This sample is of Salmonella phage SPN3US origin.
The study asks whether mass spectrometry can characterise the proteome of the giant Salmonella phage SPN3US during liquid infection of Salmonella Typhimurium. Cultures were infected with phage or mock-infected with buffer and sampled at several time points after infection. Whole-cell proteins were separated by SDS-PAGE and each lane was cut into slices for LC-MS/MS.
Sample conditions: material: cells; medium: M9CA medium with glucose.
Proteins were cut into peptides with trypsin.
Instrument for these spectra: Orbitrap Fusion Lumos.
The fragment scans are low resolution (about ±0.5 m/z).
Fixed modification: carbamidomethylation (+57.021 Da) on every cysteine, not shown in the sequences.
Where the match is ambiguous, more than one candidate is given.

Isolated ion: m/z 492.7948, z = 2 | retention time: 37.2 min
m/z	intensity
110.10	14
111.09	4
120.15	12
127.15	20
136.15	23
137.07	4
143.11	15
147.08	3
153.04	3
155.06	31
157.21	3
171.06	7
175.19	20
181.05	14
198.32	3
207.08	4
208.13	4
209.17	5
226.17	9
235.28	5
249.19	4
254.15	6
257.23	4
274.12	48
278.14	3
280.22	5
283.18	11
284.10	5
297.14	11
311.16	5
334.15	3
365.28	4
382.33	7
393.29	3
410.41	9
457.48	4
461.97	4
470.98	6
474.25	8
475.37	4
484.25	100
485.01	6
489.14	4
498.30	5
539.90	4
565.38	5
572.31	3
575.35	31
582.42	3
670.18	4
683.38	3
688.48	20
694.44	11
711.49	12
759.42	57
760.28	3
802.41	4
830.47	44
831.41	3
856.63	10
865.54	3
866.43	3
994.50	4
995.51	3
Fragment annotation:
| m/z | ion |
|---|---|
| 175.19 | y1 +R |
| 274.12 | y2 +V |
| 474.25 | y4 +AE |
| 575.35 | y5 +T |
| 688.48 | y6 +I |
| 759.42 | y7 +A |
| 830.47 | y8 +A |
| 155.06 | b1 +[+26.0157]-K |
| 226.17 | b2 +A |
| 297.14 | b3 +A |
| 410.41 | b4 +I |
| 582.42 | b6 +TA |
| 711.49 | b7 +E |
| 157.21 | y1-H2O |
| 257.23 | y2-NH3 |
| 208.13 | b2-H2O |
| 209.17 | b2-NH3 |
| 280.22 | b3-NH3 |
| 393.29 | b4-NH3 |
| 565.38 | b6-NH3 |
| 694.44 | b7-NH3 |
| 127.15 | a1 |
| 198.32 | a2 |
| 382.33 | a4 |
| 683.38 | a7 |
| 484.25 | precursor-H2O(2+) |
| 760.28 | y7+i |
| 831.41 | y8+i |
Shortlist:
#1 [+26.0157]-KAAITAEVR: 90%
Mods: an acetaldehyde adduct on the N-terminus
Calculated monoisotopic mass: 983.5764 Da
Error: -1.4 ppm
Bonds covered: 8 of 8
Observed mass: 983.575 Da